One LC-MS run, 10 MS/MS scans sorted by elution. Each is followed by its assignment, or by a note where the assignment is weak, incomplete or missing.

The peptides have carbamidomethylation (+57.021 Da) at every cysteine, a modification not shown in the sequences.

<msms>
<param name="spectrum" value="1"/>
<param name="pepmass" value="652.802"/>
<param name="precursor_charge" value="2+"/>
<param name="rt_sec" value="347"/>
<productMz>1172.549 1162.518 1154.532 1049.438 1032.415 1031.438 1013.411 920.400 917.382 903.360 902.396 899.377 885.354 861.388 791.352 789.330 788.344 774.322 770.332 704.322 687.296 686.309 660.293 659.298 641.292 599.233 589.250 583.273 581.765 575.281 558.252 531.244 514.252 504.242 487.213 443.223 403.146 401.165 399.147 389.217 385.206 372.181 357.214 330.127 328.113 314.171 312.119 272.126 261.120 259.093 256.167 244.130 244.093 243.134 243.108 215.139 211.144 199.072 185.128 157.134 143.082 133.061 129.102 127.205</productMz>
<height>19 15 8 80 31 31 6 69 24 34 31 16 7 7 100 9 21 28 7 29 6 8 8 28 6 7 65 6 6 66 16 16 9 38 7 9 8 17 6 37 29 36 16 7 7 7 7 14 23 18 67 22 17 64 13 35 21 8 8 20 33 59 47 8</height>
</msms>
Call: AAIEESEADKQN [99%]
Ion assignments: 133.06 is y1, 261.12 is y2, 389.22 is y3, 504.24 is y4, 575.28 is y5, 704.32 is y6, 791.35 is y7, 920.40 is y8, 1049.44 is y9, 1162.52 is y10, 581.77 is y10++, 143.08 is b2, 256.17 is b3, 385.21 is b4, 514.25 is b5, 1172.55 is b11, 243.11 is y2-H2O, 244.09 is y2-NH3, 487.21 is y4-NH3, 558.25 is y5-NH3, 686.31 is y6-H2O, 687.30 is y6-NH3, 774.32 is y7-NH3, 902.40 is y8-H2O, 903.36 is y8-NH3, 1031.44 is y9-H2O, 1032.42 is y9-NH3, 583.27 is b6-H2O, 1154.53 is b11-H2O, 357.21 is a4, 157.13 is int AI-CO, 185.13 is int AI, 215.14 is int IE-CO, 243.13 is int IE, 244.13 is int DK, 259.09 is int EE, 314.17 is int AIE, 403.15 is int SEAD, 443.22 is int ADKQ

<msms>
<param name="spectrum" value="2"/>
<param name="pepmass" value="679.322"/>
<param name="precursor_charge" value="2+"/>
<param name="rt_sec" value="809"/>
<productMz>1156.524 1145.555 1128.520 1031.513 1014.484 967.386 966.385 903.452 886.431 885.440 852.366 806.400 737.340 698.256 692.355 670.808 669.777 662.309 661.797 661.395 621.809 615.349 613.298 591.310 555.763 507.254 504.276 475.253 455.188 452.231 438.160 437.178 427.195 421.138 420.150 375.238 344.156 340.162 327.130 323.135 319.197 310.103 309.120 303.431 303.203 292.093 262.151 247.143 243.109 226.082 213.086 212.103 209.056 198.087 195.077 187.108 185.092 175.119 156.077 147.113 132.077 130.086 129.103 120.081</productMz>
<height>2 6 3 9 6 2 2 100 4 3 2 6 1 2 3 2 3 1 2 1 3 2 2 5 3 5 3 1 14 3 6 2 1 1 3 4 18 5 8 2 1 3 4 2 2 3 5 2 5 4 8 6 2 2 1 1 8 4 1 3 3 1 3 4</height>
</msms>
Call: DPNQPNTSEISR [99%]
Ion assignments: 175.12 is y1, 262.15 is y2, 375.24 is y3, 504.28 is y4, 591.31 is y5, 692.36 is y6, 806.40 is y7, 903.45 is y8, 452.23 is y8++, 1031.51 is y9, 1145.56 is y10, 621.81 is y11++, 213.09 is b2, 327.13 is b3, 455.19 is b4, 885.44 is y8-H2O, 886.43 is y8-NH3, 1014.48 is y9-NH3, 507.25 is y9-H2O++, 1128.52 is y10-NH3, 613.30 is y11-NH3++, 195.08 is b2-H2O, 309.12 is b3-H2O, 310.10 is b3-NH3, 437.18 is b4-H2O, 438.16 is b4-NH3, 966.39 is b9-NH3, 185.09 is a2, 427.20 is a4, 670.81 is parent-NH3++, 212.10 is int PN, 243.11 is int NQ, 340.16 is int PNQ

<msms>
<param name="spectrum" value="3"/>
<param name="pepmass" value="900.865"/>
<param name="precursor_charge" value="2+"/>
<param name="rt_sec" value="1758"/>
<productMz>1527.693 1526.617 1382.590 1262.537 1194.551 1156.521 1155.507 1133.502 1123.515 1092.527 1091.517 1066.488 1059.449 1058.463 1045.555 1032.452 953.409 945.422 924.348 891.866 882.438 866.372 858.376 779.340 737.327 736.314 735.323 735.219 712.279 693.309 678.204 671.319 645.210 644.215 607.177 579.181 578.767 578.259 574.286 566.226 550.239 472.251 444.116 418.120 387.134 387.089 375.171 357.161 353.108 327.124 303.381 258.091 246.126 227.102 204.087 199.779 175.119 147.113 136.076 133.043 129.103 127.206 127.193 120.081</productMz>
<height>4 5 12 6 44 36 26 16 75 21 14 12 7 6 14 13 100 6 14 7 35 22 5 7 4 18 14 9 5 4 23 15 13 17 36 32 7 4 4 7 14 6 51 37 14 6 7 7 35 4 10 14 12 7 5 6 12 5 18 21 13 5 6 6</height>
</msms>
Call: CPCPEPPPEPPM(+15.99)SCK with an M+2 precursor [65%]
Ion assignments: 147.11 is y1, 735.32 is y6, 1058.46 is y9, 1155.51 is y10, 578.26 is y10++, 258.09 is b2, 418.12 is b3, 644.22 is b5, 129.10 is y1-H2O, 671.32 is y6-CH4SO, 1091.52 is y10-CH4SO, 133.04 is a1, 1092.53 is y10-CH4SO M+1

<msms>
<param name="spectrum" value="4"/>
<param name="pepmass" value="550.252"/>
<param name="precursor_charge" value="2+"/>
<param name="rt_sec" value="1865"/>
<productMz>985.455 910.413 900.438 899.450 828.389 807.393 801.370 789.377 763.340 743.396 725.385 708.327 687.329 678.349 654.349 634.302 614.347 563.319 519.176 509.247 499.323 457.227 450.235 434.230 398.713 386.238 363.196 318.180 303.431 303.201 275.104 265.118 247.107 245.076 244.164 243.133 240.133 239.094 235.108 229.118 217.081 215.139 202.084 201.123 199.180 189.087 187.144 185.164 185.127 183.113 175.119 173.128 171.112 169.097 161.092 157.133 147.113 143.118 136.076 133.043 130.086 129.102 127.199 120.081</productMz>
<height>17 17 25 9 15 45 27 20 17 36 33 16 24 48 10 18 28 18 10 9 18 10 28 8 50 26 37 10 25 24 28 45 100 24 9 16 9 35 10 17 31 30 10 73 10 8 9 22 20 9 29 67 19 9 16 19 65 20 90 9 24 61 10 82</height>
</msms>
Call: EYEDLM(+15.99)GVK [90%]
Ion assignments: 147.11 is y1, 303.20 is y3, 450.24 is y4, 563.32 is y5, 678.35 is y6, 807.39 is y7, 129.10 is y1-H2O, 130.09 is y1-NH3, 386.24 is y4-CH4SO, 499.32 is y5-CH4SO, 614.35 is y6-CH4SO, 743.40 is y7-CH4SO, 789.38 is y7-H2O, 275.10 is b2-H2O, 519.18 is b4-H2O, 265.12 is a2, 136.08 is imm. Y

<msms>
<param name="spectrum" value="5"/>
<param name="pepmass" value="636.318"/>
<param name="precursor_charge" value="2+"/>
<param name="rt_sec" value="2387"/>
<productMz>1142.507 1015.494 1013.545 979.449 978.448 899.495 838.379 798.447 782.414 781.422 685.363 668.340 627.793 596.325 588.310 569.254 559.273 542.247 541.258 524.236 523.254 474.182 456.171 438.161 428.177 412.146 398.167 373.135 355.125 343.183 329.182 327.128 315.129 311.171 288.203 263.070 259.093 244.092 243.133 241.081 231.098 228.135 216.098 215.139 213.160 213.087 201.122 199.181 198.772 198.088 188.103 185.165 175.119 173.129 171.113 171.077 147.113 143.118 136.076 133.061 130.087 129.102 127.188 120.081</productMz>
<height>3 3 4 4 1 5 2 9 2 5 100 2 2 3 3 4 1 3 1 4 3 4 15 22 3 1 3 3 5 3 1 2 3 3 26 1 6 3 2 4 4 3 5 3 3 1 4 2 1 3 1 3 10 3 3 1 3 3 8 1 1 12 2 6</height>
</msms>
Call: unidentified

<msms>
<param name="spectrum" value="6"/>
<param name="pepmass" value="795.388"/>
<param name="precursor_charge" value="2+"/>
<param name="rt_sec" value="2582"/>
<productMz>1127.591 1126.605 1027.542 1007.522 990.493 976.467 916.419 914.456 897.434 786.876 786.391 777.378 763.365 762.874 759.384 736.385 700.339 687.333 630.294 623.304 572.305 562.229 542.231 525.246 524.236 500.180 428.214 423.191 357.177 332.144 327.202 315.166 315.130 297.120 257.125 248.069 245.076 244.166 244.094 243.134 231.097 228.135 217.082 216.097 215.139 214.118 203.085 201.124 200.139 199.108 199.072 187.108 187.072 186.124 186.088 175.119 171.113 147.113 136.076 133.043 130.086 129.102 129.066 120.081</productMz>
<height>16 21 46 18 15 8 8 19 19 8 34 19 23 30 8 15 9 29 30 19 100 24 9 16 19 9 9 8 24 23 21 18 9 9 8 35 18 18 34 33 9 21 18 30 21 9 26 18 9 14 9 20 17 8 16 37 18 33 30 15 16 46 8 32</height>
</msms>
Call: SCSQVLQVDPDNVK with an M+1 precursor [99%]
Ion assignments: 147.11 is y1, 572.31 is y5, 687.33 is y6, 786.39 is y7, 914.46 is y8, 1027.54 is y9, 1126.61 is y10, 248.07 is b2, 562.23 is b5, 129.10 is y1-H2O, 130.09 is y1-NH3, 897.43 is y8-NH3, 315.17 is int SQV, 133.04 is imm. C(cam)

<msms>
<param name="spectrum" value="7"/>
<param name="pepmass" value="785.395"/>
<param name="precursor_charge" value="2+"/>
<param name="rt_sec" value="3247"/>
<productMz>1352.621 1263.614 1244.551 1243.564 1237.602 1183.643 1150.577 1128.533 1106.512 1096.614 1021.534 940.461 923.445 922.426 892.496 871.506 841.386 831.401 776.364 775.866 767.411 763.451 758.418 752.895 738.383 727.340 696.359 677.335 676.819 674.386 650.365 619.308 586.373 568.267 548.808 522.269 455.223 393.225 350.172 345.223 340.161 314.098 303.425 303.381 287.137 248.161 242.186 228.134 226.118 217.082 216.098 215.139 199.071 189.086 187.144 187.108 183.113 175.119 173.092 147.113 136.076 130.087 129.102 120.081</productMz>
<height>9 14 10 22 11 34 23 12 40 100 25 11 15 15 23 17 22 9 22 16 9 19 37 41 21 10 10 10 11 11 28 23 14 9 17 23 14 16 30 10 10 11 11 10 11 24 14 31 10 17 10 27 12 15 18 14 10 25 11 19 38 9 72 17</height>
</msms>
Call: KVVDSTVTNNMFSK [80%]
Ion assignments: 147.11 is y1, 841.39 is y7, 940.46 is y8, 1128.53 is y10, 1243.56 is y11, 129.10 is y1-H2O, 130.09 is y1-NH3, 120.08 is imm. F

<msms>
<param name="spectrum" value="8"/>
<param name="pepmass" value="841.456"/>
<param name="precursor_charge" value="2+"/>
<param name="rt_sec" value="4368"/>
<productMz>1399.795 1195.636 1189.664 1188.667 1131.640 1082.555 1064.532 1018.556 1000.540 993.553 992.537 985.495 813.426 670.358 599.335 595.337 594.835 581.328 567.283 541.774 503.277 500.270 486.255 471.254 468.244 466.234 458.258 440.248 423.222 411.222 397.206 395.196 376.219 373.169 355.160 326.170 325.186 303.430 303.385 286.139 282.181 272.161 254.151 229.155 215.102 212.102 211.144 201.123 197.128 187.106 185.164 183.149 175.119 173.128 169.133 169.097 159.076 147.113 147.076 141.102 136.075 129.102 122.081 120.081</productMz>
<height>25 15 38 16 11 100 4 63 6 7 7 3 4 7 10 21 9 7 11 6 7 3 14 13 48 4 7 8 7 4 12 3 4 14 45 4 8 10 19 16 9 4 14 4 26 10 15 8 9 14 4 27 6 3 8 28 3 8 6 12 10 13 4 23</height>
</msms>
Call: DVASLLPATFVTATM(+15.99)K with an M+1 precursor [99%]
Ion assignments: 147.11 is y1, 395.20 is y3, 466.23 is y4, 567.28 is y5, 813.43 is y7, 985.50 is y9, 1082.56 is y10, 541.77 is y10++, 1195.64 is y11, 215.10 is b2, 286.14 is b3, 373.17 is b4, 486.26 is b5, 599.34 is b6, 129.10 is y1-H2O, 1018.56 is y10-CH4SO, 1064.53 is y10-H2O, 1131.64 is y11-CH4SO, 355.16 is b4-H2O, 468.24 is b5-H2O, 581.33 is b6-H2O, 187.11 is a2, 458.26 is a5, 141.10 is int PA-CO, 159.08 is int AS, 169.10 is int PA, 173.13 is int SL-CO, 183.15 is int LP-CO, 201.12 is int SL, 211.14 is int LP, 254.15 is int ASL-H2O, 272.16 is int ASL, 282.18 is int LPA, 120.08 is imm. F

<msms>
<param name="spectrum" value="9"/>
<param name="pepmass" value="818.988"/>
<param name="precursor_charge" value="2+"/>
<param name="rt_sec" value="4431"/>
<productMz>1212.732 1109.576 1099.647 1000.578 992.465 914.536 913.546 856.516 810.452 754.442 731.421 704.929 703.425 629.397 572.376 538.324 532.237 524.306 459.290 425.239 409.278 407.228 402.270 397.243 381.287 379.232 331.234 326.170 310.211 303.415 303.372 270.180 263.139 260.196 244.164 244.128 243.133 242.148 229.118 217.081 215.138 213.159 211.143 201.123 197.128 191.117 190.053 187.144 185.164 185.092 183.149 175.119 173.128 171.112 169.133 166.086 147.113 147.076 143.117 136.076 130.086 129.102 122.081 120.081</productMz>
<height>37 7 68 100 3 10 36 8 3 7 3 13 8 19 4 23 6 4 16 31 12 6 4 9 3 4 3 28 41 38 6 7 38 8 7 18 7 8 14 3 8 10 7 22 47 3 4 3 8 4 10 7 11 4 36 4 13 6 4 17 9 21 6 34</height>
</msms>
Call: DLPVLVSGNIGLGAALK [99%]
Ion assignments: 147.11 is y1, 260.20 is y2, 331.23 is y3, 402.27 is y4, 459.29 is y5, 572.38 is y6, 629.40 is y7, 856.52 is y9, 913.55 is y10, 1000.58 is y11, 1099.65 is y12, 1212.73 is y13, 704.93 is y15++, 229.12 is b2, 326.17 is b3, 425.24 is b4, 538.32 is b5, 129.10 is y1-H2O, 130.09 is y1-NH3, 407.23 is b4-H2O, 201.12 is a2, 397.24 is a4, 143.12 is int IG-CO, 169.13 is int PV-CO, 171.11 is int IG, 183.15 is int LP-CO, 185.16 is int VL-CO, 197.13 is int PV, 211.14 is int LP, 213.16 is int VL, 242.15 is int LGA, 244.13 is int VSG, 310.21 is int LPV, 409.28 is int PVLV

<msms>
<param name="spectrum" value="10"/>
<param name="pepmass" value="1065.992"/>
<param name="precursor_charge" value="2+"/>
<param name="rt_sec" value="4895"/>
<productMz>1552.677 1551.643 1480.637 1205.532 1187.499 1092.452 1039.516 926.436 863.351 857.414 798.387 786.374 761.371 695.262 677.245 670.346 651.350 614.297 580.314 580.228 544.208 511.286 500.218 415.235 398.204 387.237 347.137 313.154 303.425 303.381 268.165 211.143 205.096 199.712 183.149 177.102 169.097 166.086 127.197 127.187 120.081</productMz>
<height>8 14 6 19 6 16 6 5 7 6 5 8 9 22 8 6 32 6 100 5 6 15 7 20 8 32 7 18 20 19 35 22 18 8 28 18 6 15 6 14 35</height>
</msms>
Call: GGGSSSFDPATQIGAM(+15.99)APLGFF [90%]
Ion assignments: 166.09 is y1, 313.15 is y2, 580.31 is y5, 651.35 is y6, 798.39 is y7, 926.44 is y9, 1039.52 is y10, 580.23 is b7, 695.26 is b8, 863.35 is b10, 1092.45 is b12, 1205.53 is b13, 1480.64 is b16, 677.25 is b8-H2O, 169.10 is int PA, 177.10 is int GF-CO, 183.15 is int PL-CO, 205.10 is int GF, 211.14 is int PL, 268.17 is int PLG, 347.14 is int GAM(+15.99)A, 398.20 is int PATQ, 415.24 is int PLGF, 511.29 is int PATQI, 120.08 is imm. F

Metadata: Proteolytic enzyme: trypsin. Which fragmentation method? HCD.